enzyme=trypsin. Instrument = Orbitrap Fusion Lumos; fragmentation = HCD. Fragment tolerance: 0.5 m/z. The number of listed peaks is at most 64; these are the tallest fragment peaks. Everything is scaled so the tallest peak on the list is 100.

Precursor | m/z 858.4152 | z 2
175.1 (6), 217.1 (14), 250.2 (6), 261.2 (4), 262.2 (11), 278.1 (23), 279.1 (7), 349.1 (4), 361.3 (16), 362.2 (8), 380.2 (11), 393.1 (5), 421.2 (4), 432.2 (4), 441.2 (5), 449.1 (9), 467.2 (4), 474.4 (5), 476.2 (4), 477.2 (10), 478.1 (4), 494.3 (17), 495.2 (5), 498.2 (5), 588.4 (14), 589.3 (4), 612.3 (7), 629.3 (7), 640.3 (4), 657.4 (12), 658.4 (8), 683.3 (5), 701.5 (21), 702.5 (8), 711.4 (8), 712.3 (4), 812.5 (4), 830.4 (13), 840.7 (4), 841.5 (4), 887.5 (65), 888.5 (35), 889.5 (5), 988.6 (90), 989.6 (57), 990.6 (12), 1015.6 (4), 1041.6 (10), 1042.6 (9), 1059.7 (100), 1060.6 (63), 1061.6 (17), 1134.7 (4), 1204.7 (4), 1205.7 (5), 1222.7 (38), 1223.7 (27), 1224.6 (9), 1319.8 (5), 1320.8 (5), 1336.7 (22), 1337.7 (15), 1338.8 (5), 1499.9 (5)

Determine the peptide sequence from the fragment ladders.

At charge 2+, a precursor m/z of 858.4152 gives a neutral mass of 1714.816 Da.

Reading the y ions from the C-terminus, with water plus a proton (19.018) as the start:
y1 175.1: +156.1 = R
y2 262.2: +87.1 = S
y3 361.3: +99.1 = V
y4 474.4: +113.1 = L/I
y5 588.4: +114.0 = N
y6 701.5: +113.1 = L/I
y7 830.4: +128.9 = E
y8 887.5: +57.1 = G
y9 988.6: +101.1 = T
y10 1059.7: +71.1 = A
y11 1222.7: +163.0 = Y
y12 1336.7: +114.0 = N
y13 1499.9: +163.2 = Y
From the last y ion up to MH+: 215.9 = a gap, perhaps C + L/I, or D + T, or E + S

b ladder (N-terminus first), start = proton (1.007):
b2 217.1: +216.1 = a gap, perhaps C + L/I, or D + T, or E + S
b3 380.2: +163.1 = Y
b4 494.3: +114.1 = N
b5 657.4: +163.1 = Y
b? 1015.6: +358.2 = a gap, not read here

So far the sequence reads (216.1 Da)YNYATGELNLVSR, with masses in place of the unread parts. Leu and Ile weigh the same, so both are written L.

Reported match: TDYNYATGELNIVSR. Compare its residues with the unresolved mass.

TD weighs 216.075, for the gap of 216.1.
Peptide mass: 1714.816 Da (calculated).

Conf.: 0.99
Labelled peaks:
175.1,y1
217.1,b2
262.2,y2
361.3,y3
380.2,b3
474.4,y4
476.2,b4-H2O
477.2,b4-NH3
478.1,b4-NH3 isotope
494.3,b4
495.2,b4 isotope
588.4,y5
589.3,y5 isotope
629.3,a5
640.3,b5-NH3
657.4,b5
701.5,y6
702.5,y6 isotope
711.4,b6-NH3
712.3,b6-NH3 isotope
830.4,y7
887.5,y8
888.5,y8 isotope
988.6,y9
989.6,y9 isotope
1015.6,b9
1041.6,y10-H2O
1059.7,y10
1060.6,y10 isotope
1204.7,y11-H2O
1205.7,y11-NH3
1222.7,y11
1223.7,y11 isotope
1319.8,y12-NH3
1336.7,y12
1337.7,y12 isotope
1499.9,y13